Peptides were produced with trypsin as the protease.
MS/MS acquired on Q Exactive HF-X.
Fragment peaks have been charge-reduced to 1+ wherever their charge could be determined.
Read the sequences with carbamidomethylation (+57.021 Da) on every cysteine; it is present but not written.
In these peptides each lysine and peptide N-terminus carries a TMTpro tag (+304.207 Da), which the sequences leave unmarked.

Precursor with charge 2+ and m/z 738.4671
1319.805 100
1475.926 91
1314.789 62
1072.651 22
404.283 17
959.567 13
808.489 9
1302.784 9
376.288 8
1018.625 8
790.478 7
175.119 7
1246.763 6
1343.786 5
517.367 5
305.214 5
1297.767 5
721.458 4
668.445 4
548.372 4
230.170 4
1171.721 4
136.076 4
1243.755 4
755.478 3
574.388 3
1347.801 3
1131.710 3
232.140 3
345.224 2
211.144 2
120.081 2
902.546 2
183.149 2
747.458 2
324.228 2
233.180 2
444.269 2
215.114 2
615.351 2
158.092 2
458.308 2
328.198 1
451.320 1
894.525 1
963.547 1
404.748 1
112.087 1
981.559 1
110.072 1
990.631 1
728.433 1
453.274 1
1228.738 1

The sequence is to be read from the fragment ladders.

Precursor neutral mass is 1474.920 Da (m/z 738.4671, charge state 2+).

y series | from C-terminus | start H2O + H+ (19.018):
y1 175.119: +156.101 = R
y2 232.140: +57.021 = G
y3 345.224: +113.084 = L/I
y4 458.308: +113.084 = L/I
y6 668.445: +210.137 = a gap that may be L/I + P (this step gives no order)
y7 755.478: +87.033 = S
y8 902.546: +147.068 = F
y9 959.567: +57.021 = G
y10 1072.651: +113.084 = L/I
Subtracting the last y ion from MH+: 403.28 = V with the terminal +304.21

Start at 1.007 (a proton) and follow the b series from the N-terminus:
b1 404.283: +403.276 = V with the terminal +304.21
b2 517.367: +113.084 = L/I
b3 574.388: +57.021 = G
b4 721.458: +147.070 = F
b5 808.489: +87.031 = S
b7 1018.625: +210.136 = a gap that may be L/I + P (this step gives no order)
b8 1131.710: +113.085 = L/I
Mass difference, last b ion to MH+ minus H2O: 326.21 = an open gap

Reading, N- to C-terminus: VLGFS[210.136 Da]LLGR (unresolved stretches are given as masses). Mass does not tell L from I, so L stands for either.

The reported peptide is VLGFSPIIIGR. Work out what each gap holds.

PI weighs 210.137, for the gap of 210.136.
The peptide's calculated mass is 1474.920 Da.

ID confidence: 99%
Labelled peaks: 1475.93 [prec+]; 1072.65 [y10+]; 404.28 [b1+]; 959.57 [y9+]; 808.49 [b5+]; 376.29 [a1+]; 1018.63 [b7+]; 790.48 [b5-H2O+]; 175.12 [y1+]; 517.37 [b2+]; 305.21 [whole tag]; 721.46 [b4+]; 668.45 [y6+]; 755.48 [y7+]; 574.39 [b3+]; 1131.71 [b8+]; 232.14 [y2+]; 345.22 [y3+]; 120.08 [F immonium]; 902.55 [y8+]; 324.23 [internal PII]; 215.11 [y2-NH3+]; 158.09 [y1-NH3+]; 458.31 [y4+]; 328.20 [y3-NH3+]; 112.09 [R-NH3 immonium]; 990.63 [a7+]